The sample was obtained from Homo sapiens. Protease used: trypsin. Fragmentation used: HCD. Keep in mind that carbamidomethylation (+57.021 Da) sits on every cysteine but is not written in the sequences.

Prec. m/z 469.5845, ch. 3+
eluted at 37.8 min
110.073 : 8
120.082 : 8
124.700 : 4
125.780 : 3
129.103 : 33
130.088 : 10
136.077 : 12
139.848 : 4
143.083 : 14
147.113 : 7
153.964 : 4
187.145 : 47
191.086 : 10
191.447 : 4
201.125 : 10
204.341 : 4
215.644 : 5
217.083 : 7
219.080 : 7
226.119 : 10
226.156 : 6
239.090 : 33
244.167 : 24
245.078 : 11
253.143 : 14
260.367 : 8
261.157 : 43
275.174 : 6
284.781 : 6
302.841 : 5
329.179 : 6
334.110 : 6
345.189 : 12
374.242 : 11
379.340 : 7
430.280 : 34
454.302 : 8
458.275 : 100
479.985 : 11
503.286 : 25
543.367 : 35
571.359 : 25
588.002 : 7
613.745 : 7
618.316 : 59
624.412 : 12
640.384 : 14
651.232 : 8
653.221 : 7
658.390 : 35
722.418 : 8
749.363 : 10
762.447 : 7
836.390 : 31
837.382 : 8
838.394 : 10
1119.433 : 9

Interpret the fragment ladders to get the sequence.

The precursor's neutral mass is 1405.732 Da, given m/z 469.5845 and charge 3+.

The y ions, taken from the C-terminus, build up from water plus a proton (19.018):
y1 147.113: +128.095 = K
y2 261.157: +114.044 = N
y3 374.242: +113.085 = L/I
y4 503.286: +129.044 = E
y5 618.316: +115.030 = D
y7 836.390: +218.074 = perhaps A + M(+15.99), or M + S (order unknown)
From the last y ion to the intact peptide (MH+): 570.35 = unidentified residues

b ions, from the N-terminus, starting at a proton (1.007):
b? 345.189: +344.182 = unidentified residues
b? 458.275: +113.086 = L/I
b? 571.359: +113.084 = L/I
b? 658.390: +87.031 = S

From b 658.390, y 618.316 and the neutral mass: 131.04 = M

Sequence with mass gaps: [gap 344.182]LLSMDELNK. L is written for L/I.

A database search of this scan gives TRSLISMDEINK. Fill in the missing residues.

TRS weighs 344.181, for the gap of 344.182.
The peptide's calculated mass is 1405.724 Da.

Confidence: 0.99
Assignments:
m/z 147.113: y(1)
m/z 261.157: y(2)
m/z 374.242: y(3)
m/z 503.286: y(4)
m/z 618.316: y(5)
m/z 836.390: y(7)
m/z 345.189: b(3)
m/z 458.275: b(4)
m/z 571.359: b(5)
m/z 658.390: b(6)
m/z 129.103: y(1)-H2O
m/z 130.088: y(1)-NH3
m/z 640.384: b(6)-H2O
m/z 430.280: a(4)
m/z 543.367: a(5)
m/z 191.086: int. SM-CO
m/z 201.125: int. SL
m/z 217.083: int. DE-CO
m/z 219.080: int. SM
m/z 245.078: int. DE
m/z 334.110: int. SMD